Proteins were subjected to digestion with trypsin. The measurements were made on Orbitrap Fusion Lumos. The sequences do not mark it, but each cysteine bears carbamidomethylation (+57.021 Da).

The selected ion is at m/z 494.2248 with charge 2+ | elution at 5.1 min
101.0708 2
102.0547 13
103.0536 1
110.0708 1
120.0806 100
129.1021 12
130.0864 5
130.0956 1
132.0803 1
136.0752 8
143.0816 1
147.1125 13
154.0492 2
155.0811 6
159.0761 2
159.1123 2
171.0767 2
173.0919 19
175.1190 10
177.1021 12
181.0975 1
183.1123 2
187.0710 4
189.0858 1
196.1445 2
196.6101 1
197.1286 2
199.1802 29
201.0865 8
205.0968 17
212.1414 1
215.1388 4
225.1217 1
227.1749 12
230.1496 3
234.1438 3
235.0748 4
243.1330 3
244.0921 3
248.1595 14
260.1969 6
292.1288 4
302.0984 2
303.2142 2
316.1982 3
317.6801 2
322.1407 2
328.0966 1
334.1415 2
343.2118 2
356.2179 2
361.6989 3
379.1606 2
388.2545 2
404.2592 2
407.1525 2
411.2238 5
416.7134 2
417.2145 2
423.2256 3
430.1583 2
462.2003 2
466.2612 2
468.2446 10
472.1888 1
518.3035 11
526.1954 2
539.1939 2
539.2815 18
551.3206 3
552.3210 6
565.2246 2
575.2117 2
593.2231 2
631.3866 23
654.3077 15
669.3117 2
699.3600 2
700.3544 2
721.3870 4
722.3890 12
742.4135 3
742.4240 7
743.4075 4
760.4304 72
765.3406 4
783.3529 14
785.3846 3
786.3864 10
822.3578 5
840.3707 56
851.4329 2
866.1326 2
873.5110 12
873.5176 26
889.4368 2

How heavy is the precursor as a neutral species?
A neutral mass of 986.435 Da follows from (m/z − 1.00728) × 2.

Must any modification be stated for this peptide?
Modifications to report: none.

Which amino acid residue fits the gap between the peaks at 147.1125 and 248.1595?
Between the peaks lies a gap of 101.0470, matching threonine (T), for which the residue mass is 101.0477.

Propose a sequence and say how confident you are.
FGEDAGYTK (99%)

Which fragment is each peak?
- immonium F, 120.0806
- y8, 840.3707
- y5, 539.2815
- b2, 205.0968
- y6, 654.3077
- y2, 248.1595
- y7, 783.3529
- y1, 147.1125
- immonium E, 102.0547
- a2, 177.1021
- y1-H2O, 129.1021
- y4, 468.2446
- immonium Y, 136.0752
- y1-NH3, 130.0864
- y8-H2O, 822.3578
- y3, 411.2238
- internal AGY, 292.1288
- y7-H2O, 765.3406
- internal GE, 187.0710
- y2-H2O, 230.1496
- internal DAG, 244.0921
- b3, 334.1415
- internal DAGY, 407.1525
- internal GED, 302.0984
- internal GYT, 322.1407
- internal GE-CO, 159.0761

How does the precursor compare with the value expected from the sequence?
The mass error is +0.5 ppm, as the calculated m/z is 494.2245.

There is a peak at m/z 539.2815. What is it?
The peak at m/z 539.2815 is y5: the last 5 residues (AGYTK), charge 1+.

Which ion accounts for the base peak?
Identity of m/z 120.0806: immonium F - the immonium ion of phenylalanine.